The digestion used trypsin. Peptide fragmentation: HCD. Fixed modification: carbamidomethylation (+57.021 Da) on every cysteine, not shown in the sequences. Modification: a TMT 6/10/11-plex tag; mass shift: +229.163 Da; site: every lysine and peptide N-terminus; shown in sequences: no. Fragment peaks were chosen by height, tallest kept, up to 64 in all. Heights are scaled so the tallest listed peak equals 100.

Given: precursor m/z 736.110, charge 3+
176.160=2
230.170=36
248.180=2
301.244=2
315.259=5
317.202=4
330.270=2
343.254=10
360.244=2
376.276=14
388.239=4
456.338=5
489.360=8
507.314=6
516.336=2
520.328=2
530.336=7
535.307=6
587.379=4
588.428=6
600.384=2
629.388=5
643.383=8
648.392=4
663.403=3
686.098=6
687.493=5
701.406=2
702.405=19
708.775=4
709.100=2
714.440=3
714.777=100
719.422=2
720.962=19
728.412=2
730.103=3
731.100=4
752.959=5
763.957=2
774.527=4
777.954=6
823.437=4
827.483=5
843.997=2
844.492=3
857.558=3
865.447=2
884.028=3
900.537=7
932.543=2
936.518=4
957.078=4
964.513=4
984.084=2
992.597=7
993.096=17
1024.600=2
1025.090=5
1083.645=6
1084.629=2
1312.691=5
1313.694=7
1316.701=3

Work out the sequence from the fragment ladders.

Precursor record: m/z 736.110 | charge 3+ | neutral mass 2205.308 Da.

y-ion ladder, read starting at the C-terminus, from H2O plus a proton (19.018):
y1 376.276: +357.258 = K(+229.16)
y2 489.360: +113.084 = L/I
y3 588.428: +99.068 = V
y4 687.493: +99.065 = V
y5 774.527: +87.034 = S
Final y -> MH+: 1431.79 = a stretch that the mass alone does not identify

The b series is read from the N-terminus and starts from a proton (1.007):
b1 343.254: +342.247 = L/I with the terminal +229.16
b2 456.338: +113.084 = L/I
b3 587.379: +131.041 = M
b4 702.405: +115.026 = D

From b 702.405, y 774.527 and the neutral mass: 730.39 = a stretch that the mass alone does not identify

Partial sequence: LLMD<gap 730.39>SVVLK. L is written for L/I.

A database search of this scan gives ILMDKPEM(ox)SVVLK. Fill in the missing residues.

730.39: K(tmt)PEM(ox), 730.389 by calculation
The whole peptide comes to 2205.309 Da, against 2205.308 measured.

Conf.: near certain, 99%
Fragment assignments: 230.170 = tag ion | 315.259 = a1 | 343.254 = b1 | 376.276 = y1 | 456.338 = b2 | 489.360 = y2 | 530.336 = b5(2+) | 587.379 = b3 | 588.428 = y3 | 643.383 = b7(2+) | 687.493 = y4 | 702.405 = b4 | 714.777 = precursor-CH4SO(3+) | 720.962 = y9-CH4SO(2+) | 730.103 = precursor-H2O(3+) | 752.959 = y9(2+) | 774.527 = y5 | 900.537 = y12-CH4SO(2+) | 932.543 = y12(2+)
Probable second peptide in the scan: SAFLCGVMK/2 at m/z 735.91, with 388.239 = b2 | 507.314 = y2 | 535.307 = b3 | 648.392 = b4 | 663.403 = y4 | 823.437 = y5 | 865.447 = b6 | 936.518 = y6 | 964.513 = b7